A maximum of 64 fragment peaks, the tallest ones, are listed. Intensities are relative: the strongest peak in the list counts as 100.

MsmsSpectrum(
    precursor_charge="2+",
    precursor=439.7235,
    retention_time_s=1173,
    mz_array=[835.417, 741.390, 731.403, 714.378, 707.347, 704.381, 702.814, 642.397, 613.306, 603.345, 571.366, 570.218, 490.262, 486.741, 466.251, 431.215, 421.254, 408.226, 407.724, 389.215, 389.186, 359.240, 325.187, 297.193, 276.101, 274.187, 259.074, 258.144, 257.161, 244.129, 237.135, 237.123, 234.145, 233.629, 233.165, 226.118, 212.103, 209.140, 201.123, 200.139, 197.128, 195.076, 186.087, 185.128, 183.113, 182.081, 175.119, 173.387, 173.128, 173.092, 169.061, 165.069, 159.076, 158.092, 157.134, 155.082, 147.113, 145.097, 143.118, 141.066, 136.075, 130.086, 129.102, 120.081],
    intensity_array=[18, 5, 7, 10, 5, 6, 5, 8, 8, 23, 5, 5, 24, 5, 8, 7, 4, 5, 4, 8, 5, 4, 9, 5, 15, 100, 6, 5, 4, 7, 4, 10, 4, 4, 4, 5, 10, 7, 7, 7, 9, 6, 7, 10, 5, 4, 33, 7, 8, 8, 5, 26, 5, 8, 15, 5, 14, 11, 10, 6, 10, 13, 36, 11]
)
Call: M(+15.99)QITDVR
Confidence in the match: 99%
Intensity explained: 43%; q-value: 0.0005; Order taken from the database: none
Ion assignments: 175.119 [y1], 274.187 [y2], 389.215 [y3], 490.262 [y4], 603.345 [y5], 731.403 [y6], 276.101 [b2], 389.186 [b3], 158.092 [y1-NH3], 257.161 [y2-NH3], 237.123 [y4-NH3(2+)], 714.378 [y6-NH3], 212.103 [b2-CH4SO], 259.074 [b2-NH3], 325.187 [b3-CH4SO], 407.724 [precursor-CH4SO(2+)], 431.215 [precursor-NH3(2+)]

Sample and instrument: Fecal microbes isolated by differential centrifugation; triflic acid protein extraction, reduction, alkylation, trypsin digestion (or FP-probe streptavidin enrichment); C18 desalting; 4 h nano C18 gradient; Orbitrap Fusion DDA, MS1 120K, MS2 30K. The sample: organism: human gut microbiota; material: fecal microbes (stool). Proteolytic enzyme: trypsin. MS2 spectra: HCD, acquired on Orbitrap Fusion.